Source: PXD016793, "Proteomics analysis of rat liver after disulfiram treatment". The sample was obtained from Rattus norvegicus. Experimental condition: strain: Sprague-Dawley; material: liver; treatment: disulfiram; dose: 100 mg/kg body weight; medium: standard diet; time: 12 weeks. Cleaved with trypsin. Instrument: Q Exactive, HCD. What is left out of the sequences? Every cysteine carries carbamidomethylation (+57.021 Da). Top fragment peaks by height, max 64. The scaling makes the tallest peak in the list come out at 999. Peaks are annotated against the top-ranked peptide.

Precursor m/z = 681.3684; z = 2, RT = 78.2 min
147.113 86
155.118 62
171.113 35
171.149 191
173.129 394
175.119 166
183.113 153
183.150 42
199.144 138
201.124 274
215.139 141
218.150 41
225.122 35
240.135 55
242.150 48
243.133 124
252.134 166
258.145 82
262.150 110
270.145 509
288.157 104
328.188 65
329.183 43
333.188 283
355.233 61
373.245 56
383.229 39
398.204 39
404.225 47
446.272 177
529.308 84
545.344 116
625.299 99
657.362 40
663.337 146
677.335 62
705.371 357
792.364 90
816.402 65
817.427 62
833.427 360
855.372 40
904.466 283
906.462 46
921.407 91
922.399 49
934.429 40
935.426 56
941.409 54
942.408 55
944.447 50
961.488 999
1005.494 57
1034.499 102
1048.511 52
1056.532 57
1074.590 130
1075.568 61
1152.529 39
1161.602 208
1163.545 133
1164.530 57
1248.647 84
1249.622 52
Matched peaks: 171.113 (internal-LG), 173.129 (a2), 175.119 (y1), 183.113 (b2-18), 201.124 (b2), 240.135 (internal-SLG-18), 242.150 (internal-LGA), 258.145 (internal-SLG), 262.150 (y2), 270.145 (b3-18), 288.157 (b3), 329.183 (internal-SLGA), 333.188 (y3), 383.229 (b4-18), 446.272 (y4), 529.308 (b6), 545.344 (y5), 657.362 (b7), 705.371 (y6), 816.402 (y7-17), 833.427 (y7), 904.466 (y8), 944.447 (y9-17), 961.488 (y9), 1074.590 (y10), 1161.602 (y11), 1248.647 (y12)
Sequences that fit:
1. LSSLGAQCVIASR, 90%
Mass error: +6.6 ppm; Explained intensity: 65%; Bond coverage: 12 of 12; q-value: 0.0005; Species: Rattus norvegicus; Residues the ladder does not order: none